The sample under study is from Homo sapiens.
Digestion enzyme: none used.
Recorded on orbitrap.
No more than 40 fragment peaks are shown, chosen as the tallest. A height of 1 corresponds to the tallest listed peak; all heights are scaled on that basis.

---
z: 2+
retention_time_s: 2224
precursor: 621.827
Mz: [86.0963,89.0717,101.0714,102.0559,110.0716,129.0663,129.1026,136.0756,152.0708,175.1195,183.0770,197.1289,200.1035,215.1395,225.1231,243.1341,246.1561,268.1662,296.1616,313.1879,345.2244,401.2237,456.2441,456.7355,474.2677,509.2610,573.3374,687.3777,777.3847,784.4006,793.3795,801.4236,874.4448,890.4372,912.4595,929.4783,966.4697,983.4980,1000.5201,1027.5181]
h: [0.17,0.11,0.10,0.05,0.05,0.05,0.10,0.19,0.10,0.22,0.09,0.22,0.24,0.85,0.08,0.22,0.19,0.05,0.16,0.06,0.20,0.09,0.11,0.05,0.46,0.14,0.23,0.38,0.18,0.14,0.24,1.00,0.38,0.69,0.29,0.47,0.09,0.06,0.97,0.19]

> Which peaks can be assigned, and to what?
y1 at 175.1195; y2 at 246.1561; y3 at 345.2244; y4 at 474.2677; y5 at 573.3374; y6 at 687.3777; y7 at 801.4236; y8 at 929.4783; y9 at 1000.5201; b2 at 243.1341; y7-NH3 at 784.4006; y8-NH3 at 912.4595; y8-H2O++ at 456.2441; y8-NH3++ at 456.7355; y9-NH3 at 983.4980; b2-H2O at 225.1231; b3-H2O at 296.1616; a1 at 102.0559; a2 at 215.1395; int. AQ at 200.1035; int. IAQ at 313.1879; immonium L/I at 86.0963; immonium Q at 101.0714

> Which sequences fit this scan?
EIAQNNVEVAR
Certainty: 0.99
Other contenders: -

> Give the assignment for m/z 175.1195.
Identity of m/z 175.1195: y1 - the last residue (R), charge 1+.